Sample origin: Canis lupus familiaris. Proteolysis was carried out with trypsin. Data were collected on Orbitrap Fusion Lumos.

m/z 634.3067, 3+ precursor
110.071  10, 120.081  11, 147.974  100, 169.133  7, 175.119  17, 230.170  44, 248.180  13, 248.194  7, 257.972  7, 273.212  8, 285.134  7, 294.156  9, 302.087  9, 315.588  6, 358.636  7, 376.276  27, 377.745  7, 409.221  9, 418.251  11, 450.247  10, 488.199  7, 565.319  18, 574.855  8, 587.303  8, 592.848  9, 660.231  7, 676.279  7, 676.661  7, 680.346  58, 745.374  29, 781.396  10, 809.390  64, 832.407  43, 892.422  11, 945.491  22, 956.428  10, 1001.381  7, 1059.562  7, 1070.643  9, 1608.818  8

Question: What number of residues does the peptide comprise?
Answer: The peptide is 14 residues long.

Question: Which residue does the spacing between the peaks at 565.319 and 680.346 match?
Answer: The peaks are 115.027 apart, matching aspartate (D) with residue mass 115.027.

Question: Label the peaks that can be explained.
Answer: 110.07 immonium H | 120.08 immonium F | 175.12 y1 | 230.17 whole tag | 285.13 internal HF | 294.16 y4²⁺ | 418.25 b2 | 450.25 y3 | 565.32 b3 | 587.30 y4 | 680.35 b4 | 745.37 y6 | 781.40 a5 | 809.39 b5 | 832.41 y7 | 892.42 b6-CH4SO | 945.49 y8 | 956.43 b6

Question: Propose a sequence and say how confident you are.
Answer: (tmt)-TSFDEM(ox)LSGTHFQR - near certain

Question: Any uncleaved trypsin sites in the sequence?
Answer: Missed sites: 0.

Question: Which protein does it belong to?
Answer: 2-oxoglutarate dehydrogenase complex component E1 (OGDH, A0A8C0TID3), residues 885 to 898.

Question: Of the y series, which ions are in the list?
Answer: y1, y3, y4, y6, y7 and y8.